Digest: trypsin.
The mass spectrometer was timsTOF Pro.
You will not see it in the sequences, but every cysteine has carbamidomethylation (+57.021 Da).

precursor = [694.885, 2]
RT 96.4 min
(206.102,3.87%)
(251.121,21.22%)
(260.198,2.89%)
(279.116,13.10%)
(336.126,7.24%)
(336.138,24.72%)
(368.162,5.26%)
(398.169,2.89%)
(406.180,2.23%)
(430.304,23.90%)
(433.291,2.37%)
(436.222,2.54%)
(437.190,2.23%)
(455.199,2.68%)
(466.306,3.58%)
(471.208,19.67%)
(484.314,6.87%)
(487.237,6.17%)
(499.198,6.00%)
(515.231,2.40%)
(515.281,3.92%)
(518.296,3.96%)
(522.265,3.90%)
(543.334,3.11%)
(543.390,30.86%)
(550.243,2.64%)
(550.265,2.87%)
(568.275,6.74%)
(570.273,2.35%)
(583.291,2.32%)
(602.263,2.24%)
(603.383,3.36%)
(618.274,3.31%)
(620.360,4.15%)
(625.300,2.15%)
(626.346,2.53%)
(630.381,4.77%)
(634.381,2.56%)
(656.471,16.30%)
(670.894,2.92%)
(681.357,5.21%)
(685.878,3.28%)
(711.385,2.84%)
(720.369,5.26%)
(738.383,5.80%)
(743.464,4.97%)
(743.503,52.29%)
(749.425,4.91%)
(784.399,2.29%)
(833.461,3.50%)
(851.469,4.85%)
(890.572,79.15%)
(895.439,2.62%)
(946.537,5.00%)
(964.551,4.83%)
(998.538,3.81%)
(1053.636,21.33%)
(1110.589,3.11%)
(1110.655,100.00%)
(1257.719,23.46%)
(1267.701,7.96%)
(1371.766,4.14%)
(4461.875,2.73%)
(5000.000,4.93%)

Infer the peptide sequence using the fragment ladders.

The precursor ion at m/z 694.885 carries charge 2+, so its neutral mass is 1387.755 Da.

y ladder (C-terminus first), start = water + proton (19.018):
y2 260.198: +241.180 = possibly K + L/I
y4 430.304: +170.106 = possibly A + V, or G + L/I
y5 543.390: +113.086 = L/I
y6 656.471: +113.081 = L/I
y7 743.503: +87.032 = S
y8 890.572: +147.069 = F
y9 1053.636: +163.064 = Y
y10 1110.655: +57.019 = G
y11 1257.719: +147.064 = F
Going from the last y ion to the whole peptide (MH+): 131.04 = M

b series, reading in from the N-terminus, initial value a proton (1.007):
b2 279.116: +278.109 = possibly D + Y, or F + M
b3 336.138: +57.022 = G
b4 499.198: +163.060 = Y

So far the sequence reads MFGYFSLL<gap 170.106><gap 241.180>, with masses in place of the unread parts. L is written for L/I.

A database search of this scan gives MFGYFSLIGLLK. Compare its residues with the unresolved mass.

170.106 = GL (calculated 170.106)
241.180 = LK (calculated 241.179)
The whole peptide comes to 1387.757 Da, against 1387.755 measured.

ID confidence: 99%
Ion assignments: a2 251.121, y2 260.198, b2 279.116, b3 336.138, internal-FGY 368.162, internal-YFS 398.169, y4 430.304, a4 471.208, b4 499.198, internal-FGYF 515.231, y5 543.390, y11-H2O++ 620.360, y6 656.471, parent-H2O++ 685.878, y7 743.503, y8 890.572, y9 1053.636, y10 1110.655, y11 1257.719